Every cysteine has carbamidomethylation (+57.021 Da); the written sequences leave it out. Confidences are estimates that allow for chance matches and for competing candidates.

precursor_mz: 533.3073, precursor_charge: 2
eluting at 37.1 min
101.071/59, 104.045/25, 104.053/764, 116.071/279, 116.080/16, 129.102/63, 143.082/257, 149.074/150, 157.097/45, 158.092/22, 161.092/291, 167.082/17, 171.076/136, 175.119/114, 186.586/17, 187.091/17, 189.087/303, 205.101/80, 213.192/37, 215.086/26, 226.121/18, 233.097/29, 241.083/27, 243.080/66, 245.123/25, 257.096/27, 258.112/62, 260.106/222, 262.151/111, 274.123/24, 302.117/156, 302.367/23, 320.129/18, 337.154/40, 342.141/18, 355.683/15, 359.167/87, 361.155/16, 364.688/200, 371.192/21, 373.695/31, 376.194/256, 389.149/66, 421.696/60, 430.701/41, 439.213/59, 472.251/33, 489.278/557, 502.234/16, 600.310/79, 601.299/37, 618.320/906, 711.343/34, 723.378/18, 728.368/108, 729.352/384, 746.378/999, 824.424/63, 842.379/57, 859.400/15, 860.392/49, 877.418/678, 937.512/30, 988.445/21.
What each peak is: y(1)+ at 175.119 | y(6)+ at 723.378 | y(7)+ at 824.424 | y(8)+ at 937.512 | y(1)-NH3+ at 158.092 | Imm-Q at 101.071
Candidates:
  KLTSQGIYR 0.90
Modified residues: none
Precursor error: +2.1 ppm
Backbone bonds with an ion: 4 of 8
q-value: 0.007
Source protein: Phosphatidylethanolamine N-methyltransferase (CHO2, P05374)
Protein positions: 513-521
Species: Saccharomyces cerevisiae
Precursor neutral mass: 1064.600 Da
Residues whose order the peaks leave open: S4-Y8
Likely interfering peptide: STMQELNSR (2+, m/z 533.25): b(2)+ at 189.087 | y(2)+ at 262.151 | b(3)+ at 320.129 | y(3)+ at 376.194 | y(4)+ at 489.278 | y(5)+ at 618.320 | y(6)+ at 746.378 | y(7)+ at 877.418

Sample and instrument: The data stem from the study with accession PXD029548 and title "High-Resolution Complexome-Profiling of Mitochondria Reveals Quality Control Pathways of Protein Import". The material is from Saccharomyces cerevisiae. The proteins underwent trypsin digestion. Run on Orbitrap Exploris 480.